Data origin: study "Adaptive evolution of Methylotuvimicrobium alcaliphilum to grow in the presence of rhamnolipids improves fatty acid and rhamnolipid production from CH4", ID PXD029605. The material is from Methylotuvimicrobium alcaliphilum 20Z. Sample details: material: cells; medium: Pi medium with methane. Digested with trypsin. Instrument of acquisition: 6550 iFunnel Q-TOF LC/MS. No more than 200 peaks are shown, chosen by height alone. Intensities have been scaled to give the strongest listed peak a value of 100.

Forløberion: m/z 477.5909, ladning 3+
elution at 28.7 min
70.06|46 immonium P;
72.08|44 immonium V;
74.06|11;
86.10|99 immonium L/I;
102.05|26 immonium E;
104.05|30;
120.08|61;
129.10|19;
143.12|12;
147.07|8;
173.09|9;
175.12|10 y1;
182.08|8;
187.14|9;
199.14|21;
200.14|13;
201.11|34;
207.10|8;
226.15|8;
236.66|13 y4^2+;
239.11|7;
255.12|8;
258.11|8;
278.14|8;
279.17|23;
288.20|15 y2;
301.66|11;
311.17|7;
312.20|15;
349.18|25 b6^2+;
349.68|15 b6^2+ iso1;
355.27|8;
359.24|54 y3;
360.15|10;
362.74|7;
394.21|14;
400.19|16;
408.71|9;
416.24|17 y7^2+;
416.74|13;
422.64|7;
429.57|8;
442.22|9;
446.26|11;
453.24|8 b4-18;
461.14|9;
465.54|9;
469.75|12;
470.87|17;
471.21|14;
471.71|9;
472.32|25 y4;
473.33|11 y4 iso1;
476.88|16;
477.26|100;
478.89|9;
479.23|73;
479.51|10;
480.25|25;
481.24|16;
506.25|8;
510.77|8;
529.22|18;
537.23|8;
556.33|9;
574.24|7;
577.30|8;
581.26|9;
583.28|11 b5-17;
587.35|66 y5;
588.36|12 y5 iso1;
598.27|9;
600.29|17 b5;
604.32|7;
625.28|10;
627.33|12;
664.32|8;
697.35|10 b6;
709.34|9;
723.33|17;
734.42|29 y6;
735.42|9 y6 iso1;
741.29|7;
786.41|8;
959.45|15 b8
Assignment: VKENEPFDIAIR, secure
Error: -3.9 ppm | Backbone bonds with an ion: 7 of 11 | Protein match: Small ribosomal subunit protein bS21 (rpsU, G4SUG7) | Position in protein: 6-17